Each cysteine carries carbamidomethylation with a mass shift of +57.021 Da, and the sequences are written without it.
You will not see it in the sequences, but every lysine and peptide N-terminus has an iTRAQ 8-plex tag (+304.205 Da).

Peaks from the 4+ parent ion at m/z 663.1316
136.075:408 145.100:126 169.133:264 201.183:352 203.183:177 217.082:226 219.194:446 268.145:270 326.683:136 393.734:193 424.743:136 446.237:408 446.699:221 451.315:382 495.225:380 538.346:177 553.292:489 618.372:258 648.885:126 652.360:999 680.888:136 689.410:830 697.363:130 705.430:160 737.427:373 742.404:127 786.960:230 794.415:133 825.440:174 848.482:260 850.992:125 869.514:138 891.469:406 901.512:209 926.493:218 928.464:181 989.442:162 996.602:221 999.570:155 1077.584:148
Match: TM(+15.99)VPVTQVLKDAGM(+15.99)SK (confidence 99%)
Molecular formula: C94[13C]21H201N28[15N]3O34S2
Theoretical neutral mass: 2648.5009 Da
Share of listed intensity explained: 41%
Bond coverage: 11 of 15
Identified fragments: y(1) 451.315 | y(2) 538.346 | b(2) 553.292 | y(7)-CH4SO++ 648.885 | b(3) 652.360 | y(7)++ 680.888 | y(8)-CH4SO++ 705.430 | y(8)++ 737.427 | y(4) 742.404 | y(9)++ 786.960 | b(5) 848.482 | y(10)++ 850.992 | y(11)-CH4SO++ 869.514 | y(11)++ 901.512 | y(6) 928.464 | y(13)++ 999.570 | b(7) 1077.584

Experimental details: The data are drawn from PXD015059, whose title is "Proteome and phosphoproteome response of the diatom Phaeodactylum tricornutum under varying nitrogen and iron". This one is from Phaeodactylum tricornutum. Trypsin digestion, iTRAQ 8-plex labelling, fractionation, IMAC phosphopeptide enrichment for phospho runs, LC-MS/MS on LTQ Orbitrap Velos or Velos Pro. Recorded for this sample: material: cells; fraction: fraction 3. For these measurements the instrument was LTQ Orbitrap Velos.